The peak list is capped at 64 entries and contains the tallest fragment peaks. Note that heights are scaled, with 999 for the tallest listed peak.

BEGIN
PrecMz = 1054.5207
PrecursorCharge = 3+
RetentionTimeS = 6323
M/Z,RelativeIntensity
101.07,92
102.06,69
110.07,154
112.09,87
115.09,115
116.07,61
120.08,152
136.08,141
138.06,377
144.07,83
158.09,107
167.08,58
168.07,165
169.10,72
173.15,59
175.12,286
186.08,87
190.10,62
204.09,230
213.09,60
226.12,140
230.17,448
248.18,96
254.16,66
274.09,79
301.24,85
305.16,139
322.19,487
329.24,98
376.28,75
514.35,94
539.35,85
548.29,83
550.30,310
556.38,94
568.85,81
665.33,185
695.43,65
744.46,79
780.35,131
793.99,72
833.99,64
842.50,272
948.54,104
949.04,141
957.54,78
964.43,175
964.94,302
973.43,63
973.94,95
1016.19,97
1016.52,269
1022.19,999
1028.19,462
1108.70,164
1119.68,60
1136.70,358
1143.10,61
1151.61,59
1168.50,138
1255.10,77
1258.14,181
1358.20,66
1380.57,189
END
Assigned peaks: 175.12 is y1, 322.19 is y2, 226.12 is y3(2+), 550.30 is y4, 665.33 is y5, 780.35 is y6, 1168.50 is y9, 1380.57 is y11, 329.24 is b1, 556.38 is b3, 1136.70 is b8, 568.85 is b8(2+), 695.43 is b10(2+), 158.09 is y1-NH3, 305.16 is y2-NH3, 964.43 is y16-H3PO4(2+), 539.35 is b3-NH3, 1119.68 is b8-NH3, 842.50 is b13-H3PO4(2+), 948.54 is b15-H3PO4(2+), 301.24 is a1, 1108.70 is a8, 101.07 is immonium Q, 102.06 is immonium E, 112.09 is immonium R-NH3, 120.08 is immonium F, 230.17 is whole tag, 949.04 is b15-H3PO4(2+) 13C, 964.94 is y16-H3PO4(2+) 13C
Best hit: [TMT6plex]-VARPQILEPRPQS[Phospho]PDLC[Carbamidomethyl]DDDVEFR (prob. 99%)
PTMs: a TMT 6/10/11-plex tag on the N-terminus, phosphorylation on S13 and carbamidomethylation on C17
Chemical formula: C130[13C]4H215N37[15N]O46PS
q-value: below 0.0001
Source protein: Septin-4 (Septin4, P28661)
Position in protein: 56-79
Species: Mus musculus

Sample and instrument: The biological source of the sample is Mus musculus. Sample details: method: TMT labelled, phosphopeptide enrichment, LC-MS/MS. Digestion protease: trypsin. The experiment used HCD for fragmentation.